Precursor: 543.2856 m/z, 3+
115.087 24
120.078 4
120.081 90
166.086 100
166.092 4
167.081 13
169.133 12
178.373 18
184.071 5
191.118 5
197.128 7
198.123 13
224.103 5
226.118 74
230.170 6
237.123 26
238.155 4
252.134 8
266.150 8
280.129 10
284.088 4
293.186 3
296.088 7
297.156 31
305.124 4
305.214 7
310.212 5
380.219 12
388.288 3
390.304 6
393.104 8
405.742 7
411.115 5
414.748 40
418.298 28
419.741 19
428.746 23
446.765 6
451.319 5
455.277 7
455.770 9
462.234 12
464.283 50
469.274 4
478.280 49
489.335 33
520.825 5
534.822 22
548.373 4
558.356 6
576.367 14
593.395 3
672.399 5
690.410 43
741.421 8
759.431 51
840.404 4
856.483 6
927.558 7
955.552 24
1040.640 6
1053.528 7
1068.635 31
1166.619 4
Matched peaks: 166.086: y1 +F, 237.123: y2 +A, 462.234: y4 +PQ, 418.298: b1 +[+304.2071]-L, 489.335: b2 +A, 576.367: b3 +S, 690.410: b4 +N, 1053.528: b7 +S[+79.9663]PV, 1166.619: b8 +L, 558.356: b3-H2O, 672.399: b4-H2O, 759.431: b5-H3PO4, 856.483: b6-H3PO4, 955.552: b7-H3PO4, 1068.635: b8-H3PO4, 390.304: a1, 548.373: a3, 169.133: internal-PV-CO, 197.128: internal-PV, 198.123: internal-PQ-CO, 226.118: internal-PQ, 297.156: internal-PQA, 310.212: internal-PVL, 120.081: immonium F, 305.214: whole tag
Likeliest peptide: [+304.2071]-LASNS[+79.9663]PVLPQAF
Probability correct: 99%
Calculated mass: 1626.8343 Da | Error: +0.4 ppm | Matched intensity: 60% | Cleavages seen: 8 of 11 | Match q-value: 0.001 | Precursor neutral mass: 1626.835 Da | Peptide ends: one end was not made by the enzyme | Residues the ladder does not order: S5-V7, P9-Q10

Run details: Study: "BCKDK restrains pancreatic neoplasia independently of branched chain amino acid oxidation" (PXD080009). Organism of origin: Mus musculus. Sample conditions: material: pancreas tissue; extract: phosphopeptide enrichment (Fe-NTA). The proteins were cleaved with trypsin. Instrument used: Orbitrap Fusion Lumos. Fragmentation used: HCD.